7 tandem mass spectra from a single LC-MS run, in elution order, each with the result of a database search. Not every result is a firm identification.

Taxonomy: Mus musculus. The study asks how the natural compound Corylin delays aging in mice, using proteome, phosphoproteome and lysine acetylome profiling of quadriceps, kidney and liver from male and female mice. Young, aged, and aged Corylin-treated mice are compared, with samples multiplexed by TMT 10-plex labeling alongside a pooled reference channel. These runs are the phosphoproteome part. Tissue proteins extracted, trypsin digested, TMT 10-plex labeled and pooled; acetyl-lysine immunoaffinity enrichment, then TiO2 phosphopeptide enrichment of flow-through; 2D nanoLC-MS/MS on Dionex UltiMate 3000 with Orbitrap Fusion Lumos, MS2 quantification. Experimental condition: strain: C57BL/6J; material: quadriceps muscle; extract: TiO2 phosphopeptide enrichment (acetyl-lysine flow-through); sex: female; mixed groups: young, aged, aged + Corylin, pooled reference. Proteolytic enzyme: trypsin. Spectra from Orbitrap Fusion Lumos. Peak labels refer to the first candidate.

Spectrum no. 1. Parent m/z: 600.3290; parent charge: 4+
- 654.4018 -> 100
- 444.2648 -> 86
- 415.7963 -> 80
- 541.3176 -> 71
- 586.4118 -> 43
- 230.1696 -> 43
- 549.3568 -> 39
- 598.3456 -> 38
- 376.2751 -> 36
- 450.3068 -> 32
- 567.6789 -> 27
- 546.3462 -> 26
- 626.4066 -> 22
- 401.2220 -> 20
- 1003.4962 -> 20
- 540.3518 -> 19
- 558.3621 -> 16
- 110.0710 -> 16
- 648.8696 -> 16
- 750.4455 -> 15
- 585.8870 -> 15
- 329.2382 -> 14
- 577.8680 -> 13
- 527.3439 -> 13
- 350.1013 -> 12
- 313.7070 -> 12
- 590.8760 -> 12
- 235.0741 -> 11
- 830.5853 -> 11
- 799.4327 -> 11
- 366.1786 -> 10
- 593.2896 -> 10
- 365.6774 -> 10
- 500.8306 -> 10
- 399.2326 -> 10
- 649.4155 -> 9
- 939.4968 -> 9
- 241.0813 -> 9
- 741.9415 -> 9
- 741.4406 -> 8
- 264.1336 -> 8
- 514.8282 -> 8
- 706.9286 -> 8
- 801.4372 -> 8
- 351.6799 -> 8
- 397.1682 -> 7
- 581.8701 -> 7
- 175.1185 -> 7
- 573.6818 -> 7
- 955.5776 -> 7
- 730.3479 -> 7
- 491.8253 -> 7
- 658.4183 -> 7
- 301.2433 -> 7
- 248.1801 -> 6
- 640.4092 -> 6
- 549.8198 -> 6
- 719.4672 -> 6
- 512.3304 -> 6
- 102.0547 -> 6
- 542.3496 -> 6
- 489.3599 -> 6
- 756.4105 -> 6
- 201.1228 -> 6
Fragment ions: b4 654.4018; b2 444.2648; y3²⁺ 415.7963; b3 541.3176; cleaved tag 230.1696; y6-H3PO4²⁺ 549.3568; y6²⁺ 598.3456; y1 376.2751; y4-H3PO4²⁺ 450.3068; a4 626.4066; b7 1003.4962; y7²⁺ 648.8696; y10-H3PO4²⁺ 750.4455; b1 329.2382; int M(+15.99)SD 350.1013; int M(+15.99)S 235.0741; y3 830.5853; y10²⁺ 799.4327; y5-H3PO4²⁺ 500.8306; y6³⁺ 399.2326; y8-H3PO4²⁺ 649.4155; b7-CH4SO 939.4968; y9-H3PO4²⁺ 706.9286; b5 801.4372; a1 301.2433; y5²⁺ 549.8198; int VT 201.1228
Assignment: (+229.16)-VDPIM(+15.99)SDVTPTS(+79.97)PK(+229.16)K(+229.16) (confidence 98%)
Monoisotopic mass: 2397.2835 Da
Order not shown by the fragments: S6-D7, T11-S12, P13-K14

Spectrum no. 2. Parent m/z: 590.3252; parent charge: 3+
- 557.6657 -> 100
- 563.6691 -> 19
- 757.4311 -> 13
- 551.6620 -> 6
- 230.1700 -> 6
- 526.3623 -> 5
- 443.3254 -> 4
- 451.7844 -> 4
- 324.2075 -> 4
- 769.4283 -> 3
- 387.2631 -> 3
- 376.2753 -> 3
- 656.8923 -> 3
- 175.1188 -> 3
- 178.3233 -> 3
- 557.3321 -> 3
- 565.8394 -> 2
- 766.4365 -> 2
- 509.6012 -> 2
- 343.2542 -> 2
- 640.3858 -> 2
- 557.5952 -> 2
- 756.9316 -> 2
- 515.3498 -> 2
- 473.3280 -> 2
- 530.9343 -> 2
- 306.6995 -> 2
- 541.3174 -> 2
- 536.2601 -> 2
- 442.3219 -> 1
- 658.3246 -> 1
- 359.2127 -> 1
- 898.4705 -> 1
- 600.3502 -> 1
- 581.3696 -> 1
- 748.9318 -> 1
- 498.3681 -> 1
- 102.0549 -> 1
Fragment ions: prec-H3PO4³⁺ 557.6657; cleaved tag 230.1700; y5²⁺ 451.7844; b5-H3PO4 769.4283; y4²⁺ 387.2631; y9-H3PO4²⁺ 656.8923; y1 175.1188; y7-NH3²⁺ 557.3321; y7²⁺ 565.8394; b4-H3PO4 640.3858; y2-NH3 515.3498; b3-H3PO4 541.3174; b1 359.2127; b6-H3PO4 898.4705; y8-H3PO4²⁺ 600.3502; E immonium 102.0549
Assignment: (+229.16)-ELS(+79.97)VEEQIK(+229.16)R (confidence 99%)
Monoisotopic mass: 1767.9538 Da
Order not shown by the fragments: L2-S3, V4-E5, Q7-K9

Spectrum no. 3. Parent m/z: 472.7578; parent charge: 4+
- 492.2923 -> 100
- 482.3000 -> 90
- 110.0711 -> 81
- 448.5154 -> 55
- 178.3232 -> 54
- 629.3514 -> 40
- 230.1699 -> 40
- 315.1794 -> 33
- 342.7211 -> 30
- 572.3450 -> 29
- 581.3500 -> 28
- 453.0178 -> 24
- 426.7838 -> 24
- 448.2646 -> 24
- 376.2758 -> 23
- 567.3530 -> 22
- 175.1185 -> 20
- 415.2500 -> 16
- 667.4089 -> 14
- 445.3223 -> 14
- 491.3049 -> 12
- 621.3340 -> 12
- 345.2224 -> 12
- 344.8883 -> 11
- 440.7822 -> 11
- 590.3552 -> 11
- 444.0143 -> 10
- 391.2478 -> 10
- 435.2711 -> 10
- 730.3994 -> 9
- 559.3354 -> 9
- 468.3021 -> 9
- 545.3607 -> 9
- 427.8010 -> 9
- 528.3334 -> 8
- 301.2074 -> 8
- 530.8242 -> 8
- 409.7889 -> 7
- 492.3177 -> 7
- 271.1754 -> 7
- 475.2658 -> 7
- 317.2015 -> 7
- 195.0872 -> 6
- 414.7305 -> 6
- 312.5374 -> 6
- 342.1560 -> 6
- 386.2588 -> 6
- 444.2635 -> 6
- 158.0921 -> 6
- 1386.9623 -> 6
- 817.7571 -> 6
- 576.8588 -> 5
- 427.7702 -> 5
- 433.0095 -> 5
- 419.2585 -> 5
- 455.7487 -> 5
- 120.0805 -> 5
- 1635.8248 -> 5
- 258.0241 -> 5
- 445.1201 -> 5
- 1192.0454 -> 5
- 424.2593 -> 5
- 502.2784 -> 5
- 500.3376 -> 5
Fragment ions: y4 492.2923; b7-H3PO4²⁺ 482.3000; H immonium 110.0711; y5 629.3514; cleaved tag 230.1699; y5²⁺ 315.1794; b4²⁺ 342.7211; b9-H3PO4²⁺ 581.3500; prec-H3PO4⁴⁺ 448.2646; y1 175.1185; b2 415.2500; b4-NH3 667.4089; b9-H2O²⁺ 621.3340; b6²⁺ 440.7822; b5²⁺ 391.2478; y3 435.2711; y6 730.3994; b3 528.3334; b1 301.2074; b8-H3PO4²⁺ 530.8242; y2-NH3 271.1754; y4-NH3 475.2658; int HG 195.0872; int HGF 342.1560; y1-NH3 158.0921; y8-H3PO4²⁺ 455.7487; F immonium 120.0805; a3 500.3376
Assignment: (+229.16)-ANLRPVT(+79.97)PTHGFLR (confidence 99%)
Monoisotopic mass: 1887.0083 Da
Order not shown by the fragments: T7-P8, F12-L13

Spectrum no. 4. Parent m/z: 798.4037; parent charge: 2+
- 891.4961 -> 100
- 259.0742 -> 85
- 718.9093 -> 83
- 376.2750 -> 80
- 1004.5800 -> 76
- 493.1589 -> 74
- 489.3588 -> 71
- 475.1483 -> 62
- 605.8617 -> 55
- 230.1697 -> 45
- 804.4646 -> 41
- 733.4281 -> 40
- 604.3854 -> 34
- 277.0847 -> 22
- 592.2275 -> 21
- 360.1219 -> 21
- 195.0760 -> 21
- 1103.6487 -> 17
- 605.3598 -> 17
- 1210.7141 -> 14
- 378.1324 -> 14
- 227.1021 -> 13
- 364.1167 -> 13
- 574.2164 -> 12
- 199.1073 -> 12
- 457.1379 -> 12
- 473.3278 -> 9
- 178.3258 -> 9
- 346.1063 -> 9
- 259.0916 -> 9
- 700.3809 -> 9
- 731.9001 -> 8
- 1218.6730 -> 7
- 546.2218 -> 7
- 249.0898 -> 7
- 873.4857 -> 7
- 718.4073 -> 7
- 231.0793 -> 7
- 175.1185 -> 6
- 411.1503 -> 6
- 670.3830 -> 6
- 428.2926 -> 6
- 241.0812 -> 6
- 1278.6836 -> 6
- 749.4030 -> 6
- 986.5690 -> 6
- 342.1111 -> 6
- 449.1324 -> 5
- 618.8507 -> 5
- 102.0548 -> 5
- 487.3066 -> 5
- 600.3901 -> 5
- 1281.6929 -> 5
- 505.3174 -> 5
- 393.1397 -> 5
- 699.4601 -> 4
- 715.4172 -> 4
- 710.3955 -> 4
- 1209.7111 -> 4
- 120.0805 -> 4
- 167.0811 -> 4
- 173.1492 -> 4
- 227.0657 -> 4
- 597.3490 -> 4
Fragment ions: y6 891.4961; b2-H2O 259.0742; y1 376.2750; y7 1004.5800; b4 493.1589; y2 489.3588; b4-H2O 475.1483; cleaved tag 230.1697; y5 804.4646; y4 733.4281; y3 604.3854; b2 277.0847; b5 592.2275; b3-H2O 360.1219; y8 1103.6487; b3 378.1324; int M(+15.99)TD 364.1167; b5-H2O 574.2164; int M(+15.99)TD-H2O 346.1063; y9 1218.6730; a2 249.0898; y6-H2O 873.4857; y7-H2O 986.5690; a1 102.0548; y4-H2O 715.4172
Assignment: (+42.01)-SM(+15.99)TDVLSAEDIK(+229.16) (confidence 99%)
Monoisotopic mass: 1594.7963 Da
Order not shown by the fragments: S1-M2

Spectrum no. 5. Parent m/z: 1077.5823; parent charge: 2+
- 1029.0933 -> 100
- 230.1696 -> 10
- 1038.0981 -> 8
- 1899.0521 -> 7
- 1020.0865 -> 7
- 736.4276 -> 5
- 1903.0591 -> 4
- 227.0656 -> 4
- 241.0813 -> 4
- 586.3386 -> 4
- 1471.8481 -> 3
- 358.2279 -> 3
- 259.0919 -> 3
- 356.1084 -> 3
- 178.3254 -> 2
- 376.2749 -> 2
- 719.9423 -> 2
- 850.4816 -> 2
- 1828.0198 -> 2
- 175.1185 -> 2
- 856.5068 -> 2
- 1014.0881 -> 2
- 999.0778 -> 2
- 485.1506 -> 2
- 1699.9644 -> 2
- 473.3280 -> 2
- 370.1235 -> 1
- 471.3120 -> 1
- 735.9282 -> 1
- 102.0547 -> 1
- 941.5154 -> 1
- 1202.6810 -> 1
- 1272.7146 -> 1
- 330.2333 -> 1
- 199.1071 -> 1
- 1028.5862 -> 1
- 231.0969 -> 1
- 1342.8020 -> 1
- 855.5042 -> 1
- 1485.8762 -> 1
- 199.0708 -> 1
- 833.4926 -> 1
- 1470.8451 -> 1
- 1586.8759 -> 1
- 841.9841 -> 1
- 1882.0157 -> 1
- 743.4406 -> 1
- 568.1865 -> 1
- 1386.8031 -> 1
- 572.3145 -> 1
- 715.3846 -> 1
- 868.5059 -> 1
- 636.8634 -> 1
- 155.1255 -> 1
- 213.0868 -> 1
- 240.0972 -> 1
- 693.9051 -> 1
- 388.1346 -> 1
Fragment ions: cleaved tag 230.1696; b3 586.3386; b1 358.2279; b11²⁺ 850.4816; y1 175.1185; b11 1699.9644; b2 471.3120; y11-H3PO4²⁺ 735.9282; E immonium 102.0547; b7 1272.7146; a1 330.2333; prec-H3PO4²⁺ 1028.5862; y8-H3PO4 855.5042; y11-H3PO4 1470.8451; y5-H3PO4 572.3145; b4 715.3846; b7²⁺ 636.8634
Assignment: (+229.16)-QLDEK(+229.16)EALVSQLS(+79.97)R (confidence 85%); or (+229.16)-QLDEK(+229.16)EALVS(+79.97)QLSR (confidence 5%)
Too few site-determining ions to place the modification firmly.
Monoisotopic mass: 2153.1499 Da
Order not shown by the fragments: K5-A7, L8-Q11, L12-S13

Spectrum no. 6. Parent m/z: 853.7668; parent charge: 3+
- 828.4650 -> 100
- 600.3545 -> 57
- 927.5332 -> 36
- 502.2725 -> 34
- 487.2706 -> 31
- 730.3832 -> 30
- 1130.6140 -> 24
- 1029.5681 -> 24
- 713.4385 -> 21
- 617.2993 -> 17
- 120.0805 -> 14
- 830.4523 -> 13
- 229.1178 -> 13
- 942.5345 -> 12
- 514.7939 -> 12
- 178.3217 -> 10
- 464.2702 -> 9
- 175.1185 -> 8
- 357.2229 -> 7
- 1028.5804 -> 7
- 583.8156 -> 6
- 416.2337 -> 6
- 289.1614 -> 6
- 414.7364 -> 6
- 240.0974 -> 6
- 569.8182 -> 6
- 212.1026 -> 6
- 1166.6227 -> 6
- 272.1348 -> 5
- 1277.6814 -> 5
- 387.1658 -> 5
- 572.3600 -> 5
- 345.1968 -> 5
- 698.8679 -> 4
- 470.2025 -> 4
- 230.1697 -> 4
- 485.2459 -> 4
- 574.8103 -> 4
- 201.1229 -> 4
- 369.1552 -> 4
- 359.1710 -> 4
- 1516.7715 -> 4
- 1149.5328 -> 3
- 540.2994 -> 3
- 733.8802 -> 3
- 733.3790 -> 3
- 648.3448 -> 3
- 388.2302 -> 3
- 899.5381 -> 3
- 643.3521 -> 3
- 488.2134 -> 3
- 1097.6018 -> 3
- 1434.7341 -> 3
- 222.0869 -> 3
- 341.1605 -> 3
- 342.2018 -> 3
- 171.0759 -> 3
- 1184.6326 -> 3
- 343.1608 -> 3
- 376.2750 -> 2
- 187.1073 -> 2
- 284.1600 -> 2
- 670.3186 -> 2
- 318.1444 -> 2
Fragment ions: b6 828.4650; b4 600.3545; b7 927.5332; y4 502.2725; b3 487.2706; y6 730.3832; y10 1130.6140; y9 1029.5681; b5 713.4385; y5 617.2993; F immonium 120.0805; int ID 229.1178; y8 942.5345; y1 175.1185; b8 1028.5804; b2 416.2337; y2 289.1614; y2-NH3 272.1348; y11 1277.6814; a4 572.3600; b1 345.1968; cleaved tag 230.1697; y4-NH3 485.2459; int VT 201.1229; y3 388.2302; a7 899.5381; b9-H3PO4 1097.6018; int IID 342.2018; b10-H3PO4 1184.6326; int LDN 343.1608
Assignment: (+229.16)-DAAIIDVTS(+79.97)SFTSLVLDNVNR (confidence 55%); or (+229.16)-DAAIIDVTSS(+79.97)FTSLVLDNVNR (confidence 45%)
Too few site-determining ions to place the modification firmly.

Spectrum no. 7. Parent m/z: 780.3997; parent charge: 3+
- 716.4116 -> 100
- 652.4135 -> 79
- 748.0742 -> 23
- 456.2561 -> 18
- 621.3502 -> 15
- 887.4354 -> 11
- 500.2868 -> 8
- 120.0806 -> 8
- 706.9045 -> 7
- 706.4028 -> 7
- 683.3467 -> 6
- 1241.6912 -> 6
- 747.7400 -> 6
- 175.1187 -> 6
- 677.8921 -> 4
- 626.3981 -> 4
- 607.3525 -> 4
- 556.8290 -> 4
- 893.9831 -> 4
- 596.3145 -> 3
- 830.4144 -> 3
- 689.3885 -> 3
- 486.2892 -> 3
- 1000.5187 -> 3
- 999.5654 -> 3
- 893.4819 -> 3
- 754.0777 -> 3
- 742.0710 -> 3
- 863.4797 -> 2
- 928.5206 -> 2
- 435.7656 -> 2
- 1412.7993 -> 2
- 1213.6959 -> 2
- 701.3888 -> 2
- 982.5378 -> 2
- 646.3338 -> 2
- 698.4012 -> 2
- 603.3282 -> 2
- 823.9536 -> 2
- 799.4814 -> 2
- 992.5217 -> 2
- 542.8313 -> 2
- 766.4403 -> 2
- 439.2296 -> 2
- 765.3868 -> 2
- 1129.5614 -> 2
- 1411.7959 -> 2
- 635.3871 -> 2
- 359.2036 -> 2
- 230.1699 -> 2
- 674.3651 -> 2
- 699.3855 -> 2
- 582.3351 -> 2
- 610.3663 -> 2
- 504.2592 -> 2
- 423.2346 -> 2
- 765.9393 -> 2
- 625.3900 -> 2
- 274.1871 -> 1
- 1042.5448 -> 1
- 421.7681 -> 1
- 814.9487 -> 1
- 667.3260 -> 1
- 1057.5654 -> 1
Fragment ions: y4 456.2561; b8²⁺ 621.3502; y9-H3PO4 887.4354; b6²⁺ 500.2868; F immonium 120.0806; b10²⁺+i 706.9045; b10²⁺ 706.4028; y7-H3PO4 683.3467; b8 1241.6912; prec-H3PO4³⁺ 747.7400; y1 175.1187; b9²⁺ 677.8921; b7²⁺ 556.8290; b14-H3PO4²⁺+i 893.9831; y6-H3PO4 596.3145; y8-H3PO4 830.4144; y10-H3PO4 1000.5187; b6 999.5654; b14-H3PO4²⁺ 893.4819; b5²⁺ 435.7656; b10+i 1412.7993; a8 1213.6959; b6-NH3 982.5378; y4-NH3 439.2296; y11-H3PO4 1129.5614; b10 1411.7959; y3 359.2036; cleaved tag 230.1699
Assignment: (+229.16)-LRLEEELELGFSAS(+79.97)PPSR (confidence 95%); or (+229.16)-LRLEEELELGFS(+79.97)ASPPSR (confidence 5%)
Too few site-determining ions to place the modification firmly.
Monoisotopic mass: 2338.1773 Da
Order not shown by the fragments: L1-E5, F11-S14, P16-S17